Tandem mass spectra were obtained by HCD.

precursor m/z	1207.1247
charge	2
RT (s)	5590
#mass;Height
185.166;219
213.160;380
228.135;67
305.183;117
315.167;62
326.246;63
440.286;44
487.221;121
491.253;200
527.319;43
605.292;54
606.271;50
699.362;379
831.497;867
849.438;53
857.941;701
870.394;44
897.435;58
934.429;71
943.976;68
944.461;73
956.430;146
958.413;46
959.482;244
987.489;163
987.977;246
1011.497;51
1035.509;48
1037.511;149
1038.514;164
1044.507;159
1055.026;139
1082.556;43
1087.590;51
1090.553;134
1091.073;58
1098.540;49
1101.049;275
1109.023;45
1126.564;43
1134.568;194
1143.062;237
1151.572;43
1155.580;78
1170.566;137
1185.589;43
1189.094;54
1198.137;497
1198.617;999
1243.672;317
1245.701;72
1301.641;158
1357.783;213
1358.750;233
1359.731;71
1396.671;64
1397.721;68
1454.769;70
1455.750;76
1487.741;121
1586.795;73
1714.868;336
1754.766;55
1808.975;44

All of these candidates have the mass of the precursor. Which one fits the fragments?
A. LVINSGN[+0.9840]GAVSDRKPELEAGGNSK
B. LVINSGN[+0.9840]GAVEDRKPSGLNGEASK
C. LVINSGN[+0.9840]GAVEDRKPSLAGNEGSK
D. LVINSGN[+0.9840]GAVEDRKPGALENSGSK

Option B. b and y ions matched: 14 for A, 24 for B, 19 for C and 19 for D.

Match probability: 99%
Fragment matches:
y3+: 305.183
y5+: 491.253
y6+: 605.292
y10+: 959.482
y11+: 1087.590
y12+: 1243.672
y14+: 1487.741
y15+: 1586.795
y17+: 1714.868
y17++: 857.941
y19++: 943.976
y20++: 987.489
y21++: 1044.507
y22++: 1101.049
b2+: 213.160
b3+: 326.246
b4+: 440.286
b5+: 527.319
b7+: 699.362
b12+: 1170.566
b14+: 1454.769
b18+: 1808.975
b21++: 1055.026
b22++: 1090.553
y17-NH3++: 849.438
y21-H2O++: 1035.509
b11-H2O+: 1037.511
b11-NH3+: 1038.514
a2+: 185.166
precursor-H2O++: 1198.137
precursor-NH3++: 1198.617
IN internal: 228.135
INS internal: 315.167